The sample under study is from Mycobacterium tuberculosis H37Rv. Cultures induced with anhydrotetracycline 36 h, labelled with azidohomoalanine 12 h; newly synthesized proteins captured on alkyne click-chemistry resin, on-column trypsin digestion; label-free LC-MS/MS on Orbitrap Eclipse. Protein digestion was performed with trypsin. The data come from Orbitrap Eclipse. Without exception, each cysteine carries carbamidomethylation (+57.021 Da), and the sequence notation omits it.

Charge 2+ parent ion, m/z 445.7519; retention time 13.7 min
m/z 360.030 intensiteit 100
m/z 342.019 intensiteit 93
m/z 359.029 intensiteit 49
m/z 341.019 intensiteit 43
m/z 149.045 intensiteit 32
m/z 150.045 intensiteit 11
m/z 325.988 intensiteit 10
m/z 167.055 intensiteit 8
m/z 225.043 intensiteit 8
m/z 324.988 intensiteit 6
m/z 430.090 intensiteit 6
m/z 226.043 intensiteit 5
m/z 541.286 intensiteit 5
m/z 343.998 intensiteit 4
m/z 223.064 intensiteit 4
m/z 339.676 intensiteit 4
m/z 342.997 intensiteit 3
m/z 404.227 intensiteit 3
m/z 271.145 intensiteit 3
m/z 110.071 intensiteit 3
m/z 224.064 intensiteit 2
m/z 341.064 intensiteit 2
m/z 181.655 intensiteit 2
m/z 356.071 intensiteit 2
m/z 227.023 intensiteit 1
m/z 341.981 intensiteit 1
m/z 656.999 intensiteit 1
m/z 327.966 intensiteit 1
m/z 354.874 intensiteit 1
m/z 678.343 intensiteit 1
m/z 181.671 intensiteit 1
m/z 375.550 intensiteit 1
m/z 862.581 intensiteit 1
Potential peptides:
#1 IVHHGTAR: 90%
Elemental formula: C38H63N15O10
Precursor mass error: +1.1 ppm
Explained intensity: 4%
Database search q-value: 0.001
Neutral mass: 889.489 Da
Residues the ladder does not order: I1-V2, G5-R8
Annotated peaks:
m/z 360.030 intensiteit 100 ?
m/z 342.019 intensiteit 93 ?
m/z 359.029 intensiteit 49 ?
m/z 341.019 intensiteit 43 ?
m/z 149.045 intensiteit 32 ?
m/z 150.045 intensiteit 11 ?
m/z 325.988 intensiteit 10 ?
m/z 167.055 intensiteit 8 ?
m/z 225.043 intensiteit 8 ?
m/z 324.988 intensiteit 6 ?
m/z 430.090 intensiteit 6 ?
m/z 226.043 intensiteit 5 ?
m/z 541.286 intensiteit 5 y5
m/z 343.998 intensiteit 4 ?
m/z 223.064 intensiteit 4 ?
m/z 339.676 intensiteit 4 y6^2
m/z 342.997 intensiteit 3 ?
m/z 404.227 intensiteit 3 y4
m/z 271.145 intensiteit 3 y5^2
m/z 110.071 intensiteit 3 imm(H)
m/z 224.064 intensiteit 2 ?
m/z 341.064 intensiteit 2 ?
m/z 181.655 intensiteit 2 ?
m/z 356.071 intensiteit 2 ?
m/z 227.023 intensiteit 1 ?
m/z 341.981 intensiteit 1 ?
m/z 656.999 intensiteit 1 ?
m/z 327.966 intensiteit 1 ?
m/z 354.874 intensiteit 1 ?
m/z 678.343 intensiteit 1 y6
m/z 181.671 intensiteit 1 ?
m/z 375.550 intensiteit 1 ?
m/z 862.581 intensiteit 1 ?